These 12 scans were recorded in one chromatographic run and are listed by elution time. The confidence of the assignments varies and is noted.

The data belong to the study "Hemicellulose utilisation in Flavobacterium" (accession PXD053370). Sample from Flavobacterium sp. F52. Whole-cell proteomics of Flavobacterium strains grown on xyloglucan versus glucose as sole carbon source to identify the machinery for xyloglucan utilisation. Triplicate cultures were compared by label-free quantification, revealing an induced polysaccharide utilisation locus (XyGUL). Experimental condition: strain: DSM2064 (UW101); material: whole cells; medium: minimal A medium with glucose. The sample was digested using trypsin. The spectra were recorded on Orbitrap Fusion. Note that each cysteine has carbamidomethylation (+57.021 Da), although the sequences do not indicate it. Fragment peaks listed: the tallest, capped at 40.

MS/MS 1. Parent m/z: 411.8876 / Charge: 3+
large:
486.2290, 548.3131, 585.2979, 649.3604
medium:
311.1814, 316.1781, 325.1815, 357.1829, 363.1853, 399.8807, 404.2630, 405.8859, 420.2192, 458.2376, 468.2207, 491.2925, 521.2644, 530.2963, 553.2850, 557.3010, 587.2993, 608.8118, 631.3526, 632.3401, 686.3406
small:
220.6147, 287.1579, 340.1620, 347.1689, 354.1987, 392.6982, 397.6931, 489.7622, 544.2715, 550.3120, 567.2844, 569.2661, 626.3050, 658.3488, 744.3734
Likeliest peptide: ERAEVTGSTRK - almost certain
Chemical formula: C49H88N18O19 | Intensity explained: 82% | Bond coverage: 7 of 10
Peaks accounted for: 316.1781 is y6-H2O++, 325.1815 is y6++, 340.1620 is b3-NH3, 357.1829 is b3, 363.1853 is b7-H2O++, 404.2630 is y3, 405.8859 is p-H2O+++, 458.2376 is a4, 468.2207 is b4-H2O, 486.2290 is b4, 491.2925 is y4, 530.2963 is y5-H2O, 544.2715 is b10++, 548.3131 is y5, 557.3010 is a5, 567.2844 is b5-H2O, 585.2979 is b5, 631.3526 is y6-H2O, 632.3401 is y6-NH3, 649.3604 is y6, 658.3488 is a6, 686.3406 is b6

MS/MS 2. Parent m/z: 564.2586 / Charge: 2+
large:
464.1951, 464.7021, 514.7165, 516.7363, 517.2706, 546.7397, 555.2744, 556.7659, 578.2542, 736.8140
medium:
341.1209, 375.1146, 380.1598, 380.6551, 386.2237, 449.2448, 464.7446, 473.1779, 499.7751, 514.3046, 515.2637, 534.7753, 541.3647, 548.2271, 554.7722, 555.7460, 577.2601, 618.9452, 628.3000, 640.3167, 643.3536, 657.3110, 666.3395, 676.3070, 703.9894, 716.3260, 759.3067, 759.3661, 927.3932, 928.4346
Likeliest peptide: VTPAHDMNDK - about even
Peaks accounted for: 380.1598 is y6++, 464.1951 is y8++, 555.7460 is p-NH3++, 759.3067 is y6, 927.3932 is y8

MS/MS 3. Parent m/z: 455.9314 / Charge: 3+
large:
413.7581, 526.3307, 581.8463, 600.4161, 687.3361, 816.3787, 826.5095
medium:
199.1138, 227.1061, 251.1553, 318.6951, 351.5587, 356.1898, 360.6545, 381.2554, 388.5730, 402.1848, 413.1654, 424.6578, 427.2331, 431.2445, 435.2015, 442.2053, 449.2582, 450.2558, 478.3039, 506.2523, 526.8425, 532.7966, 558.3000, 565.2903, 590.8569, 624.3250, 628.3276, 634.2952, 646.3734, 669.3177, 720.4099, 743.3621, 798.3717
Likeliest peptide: GQEPKPEALLKR - highly likely
Chemical formula: C60H104N18O18 | Intensity explained: 33% | Bond coverage: 4 of 11
Peaks accounted for: 413.7581 is y7++, 450.2558 is p-NH3+++, 526.3307 is y9++, 581.8463 is y10-H2O++, 590.8569 is y10++, 600.4161 is y5, 646.3734 is y11-NH3++, 826.5095 is y7

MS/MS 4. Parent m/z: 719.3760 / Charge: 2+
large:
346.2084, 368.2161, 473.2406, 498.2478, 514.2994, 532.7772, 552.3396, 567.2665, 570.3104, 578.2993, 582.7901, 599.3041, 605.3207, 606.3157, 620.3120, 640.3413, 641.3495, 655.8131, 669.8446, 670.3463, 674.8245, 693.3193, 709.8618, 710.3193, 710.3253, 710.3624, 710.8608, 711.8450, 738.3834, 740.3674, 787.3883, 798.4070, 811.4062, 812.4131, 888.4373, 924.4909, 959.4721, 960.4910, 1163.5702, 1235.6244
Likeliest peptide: VEALRNDFFAAGK - almost certain
Chemical formula: C65H100N18O19 | Intensity explained: 28% | Bond coverage: 6 of 12
Peaks accounted for: 346.2084 is y4, 473.2406 is b8++, 605.3207 is y11++, 640.3413 is y6, 669.8446 is y12++, 710.3624 is p-H2O++, 710.8608 is p-NH3++, 798.4070 is b7, 1163.5702 is b10

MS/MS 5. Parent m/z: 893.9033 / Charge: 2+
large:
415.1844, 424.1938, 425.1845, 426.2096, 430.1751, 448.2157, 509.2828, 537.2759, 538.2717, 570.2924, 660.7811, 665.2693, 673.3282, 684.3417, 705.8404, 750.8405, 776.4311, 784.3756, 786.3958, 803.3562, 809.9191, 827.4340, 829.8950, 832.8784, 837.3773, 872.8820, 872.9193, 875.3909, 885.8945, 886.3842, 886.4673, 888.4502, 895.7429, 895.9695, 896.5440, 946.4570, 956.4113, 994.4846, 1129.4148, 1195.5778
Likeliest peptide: NATHLFFYGAGCGTDR - highly likely
Chemical formula: C78H111N23O24S | Intensity explained: 23% | Bond coverage: 7 of 15 | Protein match: BadF-type ATPase (BB050_03001, A0A1G5HCK7)
Peaks accounted for: 424.1938 is b4, 448.2157 is y4, 509.2828 is a5, 537.2759 is b5, 665.2693 is y6, 684.3417 is b6, 750.8405 is y13++, 994.4846 is b8

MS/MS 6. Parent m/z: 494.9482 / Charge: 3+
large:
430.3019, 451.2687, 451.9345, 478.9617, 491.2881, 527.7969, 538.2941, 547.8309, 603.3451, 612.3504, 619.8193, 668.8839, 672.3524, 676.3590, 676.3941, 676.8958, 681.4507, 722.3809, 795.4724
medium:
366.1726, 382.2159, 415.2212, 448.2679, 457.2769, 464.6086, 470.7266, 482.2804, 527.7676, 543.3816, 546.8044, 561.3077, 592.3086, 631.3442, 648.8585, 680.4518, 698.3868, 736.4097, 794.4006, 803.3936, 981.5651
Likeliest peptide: MKELSVDHLLGIK - almost certain
Chemical formula: C66H115N17O19S | Intensity explained: 58% | Bond coverage: 8 of 12 | Protein match: Aspartate carbamoyltransferase (pyrB, A0ABY0LSF1)
Peaks accounted for: 366.1726 is internal-DHL, 430.3019 is y4, 451.2687 is y12+++, 470.7266 is b8++, 482.2804 is y9-H2O++, 491.2881 is y9++, 543.3816 is y5, 547.8309 is y10++, 603.3451 is y11-H2O++, 612.3504 is y11++, 676.3941 is y12++, 676.8958 is y12++ 13C, 680.4518 is y6, 795.4724 is y7, 803.3936 is b7, 981.5651 is y9

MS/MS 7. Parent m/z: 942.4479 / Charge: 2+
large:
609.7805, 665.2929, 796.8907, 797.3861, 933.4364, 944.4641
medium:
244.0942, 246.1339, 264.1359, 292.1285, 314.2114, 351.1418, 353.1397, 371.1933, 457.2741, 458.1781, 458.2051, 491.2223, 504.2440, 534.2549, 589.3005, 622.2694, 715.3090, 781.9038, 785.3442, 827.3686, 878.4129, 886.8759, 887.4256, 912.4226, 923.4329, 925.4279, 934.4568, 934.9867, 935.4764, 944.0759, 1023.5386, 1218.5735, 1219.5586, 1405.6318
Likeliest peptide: QYPDGTSLVYSNWTPR - about even
Peaks accounted for: 264.1359 is a2, 292.1285 is b2, 796.8907 is y14++, 797.3861 is y14++ 13C, 878.4129 is y15++, 923.4329 is y7, 933.4364 is p-H2O++

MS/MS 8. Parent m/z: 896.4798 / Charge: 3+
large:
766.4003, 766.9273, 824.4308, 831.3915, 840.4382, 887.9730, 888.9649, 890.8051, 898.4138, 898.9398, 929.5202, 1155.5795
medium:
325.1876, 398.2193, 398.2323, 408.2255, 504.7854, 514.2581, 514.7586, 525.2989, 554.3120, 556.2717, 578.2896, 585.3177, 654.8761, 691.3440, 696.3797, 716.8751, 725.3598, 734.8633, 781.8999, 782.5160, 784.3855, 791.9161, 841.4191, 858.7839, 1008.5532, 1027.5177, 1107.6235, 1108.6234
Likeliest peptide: IPGNGTQYPVQPGASIVIAQNAINHK - highly likely
Chemical formula: C119H191N35O36 | Intensity explained: 46% | Bond coverage: 9 of 25
Peaks accounted for: 325.1876 is internal-PVQ, 398.2193 is y3, 504.7854 is y9++, 525.2989 is internal-PGASIV, 554.3120 is y10++, 696.3797 is y6, 766.9273 is y15++, 824.4308 is y7, 831.3915 is b8, 858.7839 is y25+++, 890.8051 is p-NH3+++, 1008.5532 is y9, 1027.5177 is b10, 1107.6235 is y10, 1108.6234 is y10 13C, 1155.5795 is b11

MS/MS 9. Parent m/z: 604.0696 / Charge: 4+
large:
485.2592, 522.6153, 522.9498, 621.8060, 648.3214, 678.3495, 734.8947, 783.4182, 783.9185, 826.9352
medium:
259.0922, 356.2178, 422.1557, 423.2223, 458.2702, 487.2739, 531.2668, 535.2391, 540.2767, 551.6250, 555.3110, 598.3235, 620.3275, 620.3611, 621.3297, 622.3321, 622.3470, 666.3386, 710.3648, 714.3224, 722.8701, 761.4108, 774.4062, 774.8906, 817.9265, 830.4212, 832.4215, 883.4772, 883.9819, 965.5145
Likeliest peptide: IIEEYISPIIYYLHDKFEK - almost certain
Chemical formula: C117H173N23O32 | Intensity explained: 84% | Bond coverage: 11 of 18
Peaks accounted for: 259.0922 is internal-EE, 356.2178 is b3, 422.1557 is internal-EEY, 423.2223 is y3, 485.2592 is b4, 522.6153 is y12+++, 522.9498 is y12+++ 13C, 531.2668 is y8-H2O++, 535.2391 is internal-IEEY, 540.2767 is y8++, 551.6250 is y13+++, 620.3275 is a5, 621.8060 is y9++, 648.3214 is b5, 666.3386 is y5, 678.3495 is y10++, 734.8947 is y11++, 761.4108 is b6, 774.4062 is y12-H2O++, 783.4182 is y12++, 783.9185 is y12++ 13C, 817.9265 is y13-H2O++, 826.9352 is y13++, 830.4212 is b7-H2O, 883.4772 is y14++, 883.9819 is y14++ 13C

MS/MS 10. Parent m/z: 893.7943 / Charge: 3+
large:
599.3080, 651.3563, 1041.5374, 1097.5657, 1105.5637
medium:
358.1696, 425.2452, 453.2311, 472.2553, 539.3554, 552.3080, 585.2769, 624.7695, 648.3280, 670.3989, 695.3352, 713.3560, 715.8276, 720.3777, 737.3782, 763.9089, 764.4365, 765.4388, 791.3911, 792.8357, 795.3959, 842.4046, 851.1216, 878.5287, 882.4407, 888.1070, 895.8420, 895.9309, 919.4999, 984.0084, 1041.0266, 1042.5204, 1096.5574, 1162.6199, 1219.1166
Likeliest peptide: ELDLQNEFEEISIQNLIPEHLR - highly likely
Chemical formula: C118H187N31O40 | Intensity explained: 39% | Bond coverage: 6 of 21
Peaks accounted for: 453.2311 is b4-H2O, 599.3080 is b5, 651.3563 is y5, 695.3352 is b6-H2O, 713.3560 is b6, 764.4365 is y6, 842.4046 is b7, 888.1070 is p-NH3+++, 919.4999 is y15++, 984.0084 is y16++, 1041.0266 is y17++, 1096.5574 is y18-NH3++, 1219.1166 is y20++

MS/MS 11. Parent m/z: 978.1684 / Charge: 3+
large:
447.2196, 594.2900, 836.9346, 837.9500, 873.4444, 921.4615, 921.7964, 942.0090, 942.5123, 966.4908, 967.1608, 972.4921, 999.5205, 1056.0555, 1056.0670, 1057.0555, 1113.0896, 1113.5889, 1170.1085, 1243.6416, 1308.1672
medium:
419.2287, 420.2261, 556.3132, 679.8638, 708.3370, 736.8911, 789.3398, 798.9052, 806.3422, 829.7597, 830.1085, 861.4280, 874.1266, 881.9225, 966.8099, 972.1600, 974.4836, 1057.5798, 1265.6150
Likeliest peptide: GLFEFNNLDPISIDEVEPWTEIVKK - highly likely
Chemical formula: C136H206N30O42 | Intensity explained: 61% | Bond coverage: 10 of 24
Peaks accounted for: 419.2287 is a4, 447.2196 is b4, 556.3132 is y9-H2O++, 594.2900 is b5, 708.3370 is b6, 736.8911 is y12++, 836.9346 is y14++, 921.4615 is y23+++, 921.7964 is y23+++ 13C, 942.0090 is y16++, 942.5123 is y16++ 13C, 972.1600 is p-H2O+++, 972.4921 is p-NH3+++, 999.5205 is y17++, 1056.0670 is y18++, 1113.0896 is y19++, 1170.1085 is y20++, 1243.6416 is y21++, 1308.1672 is y22++

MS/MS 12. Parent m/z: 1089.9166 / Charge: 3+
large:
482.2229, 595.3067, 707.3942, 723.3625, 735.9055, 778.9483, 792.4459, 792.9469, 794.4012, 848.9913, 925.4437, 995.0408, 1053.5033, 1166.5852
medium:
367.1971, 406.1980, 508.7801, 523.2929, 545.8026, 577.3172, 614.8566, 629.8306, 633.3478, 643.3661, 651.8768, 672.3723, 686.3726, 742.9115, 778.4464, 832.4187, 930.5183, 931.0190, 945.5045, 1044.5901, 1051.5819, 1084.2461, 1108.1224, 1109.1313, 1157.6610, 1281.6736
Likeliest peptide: VLPIAVHGDAAIAGQGILYEIIQMAQLDGYK - almost certain
Chemical formula: C149H239N37O43S | Intensity explained: 79% | Bond coverage: 18 of 30
Peaks accounted for: 367.1971 is y3, 406.1980 is internal-LYE, 482.2229 is y4, 595.3067 is y5, 614.8566 is b13++, 643.3661 is b14++, 707.3942 is b15++, 723.3625 is y6, 735.9055 is b16++, 792.4459 is b17++, 792.9469 is b17++ 13C, 794.4012 is y7, 848.9913 is b18++, 925.4437 is y8, 930.5183 is b19++, 931.0190 is b19++ 13C, 995.0408 is b20++, 1044.5901 is b11, 1051.5819 is b21++, 1053.5033 is y9, 1084.2461 is p-NH3+++, 1108.1224 is b22++, 1157.6610 is b12, 1166.5852 is y10